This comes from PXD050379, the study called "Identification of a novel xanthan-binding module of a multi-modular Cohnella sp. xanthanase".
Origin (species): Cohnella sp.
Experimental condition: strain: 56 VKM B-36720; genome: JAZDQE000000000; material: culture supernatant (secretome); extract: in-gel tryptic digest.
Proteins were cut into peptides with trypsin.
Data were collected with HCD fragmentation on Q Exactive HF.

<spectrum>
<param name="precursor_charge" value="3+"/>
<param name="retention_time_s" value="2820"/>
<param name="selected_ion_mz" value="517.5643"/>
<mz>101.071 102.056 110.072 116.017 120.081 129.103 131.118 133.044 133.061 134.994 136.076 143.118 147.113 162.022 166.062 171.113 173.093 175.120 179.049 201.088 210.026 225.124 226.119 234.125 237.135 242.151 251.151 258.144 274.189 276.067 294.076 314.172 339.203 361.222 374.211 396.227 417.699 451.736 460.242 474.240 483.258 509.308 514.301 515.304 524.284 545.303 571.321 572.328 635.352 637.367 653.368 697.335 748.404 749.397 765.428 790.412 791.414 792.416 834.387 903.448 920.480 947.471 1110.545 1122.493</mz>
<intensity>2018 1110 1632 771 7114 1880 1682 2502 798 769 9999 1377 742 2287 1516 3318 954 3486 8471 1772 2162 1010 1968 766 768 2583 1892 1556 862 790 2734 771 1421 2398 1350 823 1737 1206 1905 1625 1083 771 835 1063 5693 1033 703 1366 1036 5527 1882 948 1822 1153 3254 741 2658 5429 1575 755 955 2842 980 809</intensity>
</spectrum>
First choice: IHPHEYGLYFDC[Carbamidomethyl], confident, 99%
Mods: carbamidomethylation on C12
Chemical formula: C72H95N17O20S
Theoretical neutral mass: 1549.6660 Da
Precursor mass error: +3.3 ppm
Matched intensity: 35%
Bond coverage: 6 of 11
From protein: Glutamine synthetase (glnA, A0ABT6TCY0)
Observed mass: 1549.671 Da
Assigned peaks: 179.049 y1, 294.076 y2, 251.151 b2, 834.387 b7, 417.699 b7^2, 947.471 b8, 474.240 b8^2, 1110.545 b9, 276.067 y2-H2O, 697.335 internal-PHEYGL, 102.056 immonium E, 110.072 immonium H, 120.081 immonium F, 133.044 immonium C(cam), 136.076 immonium Y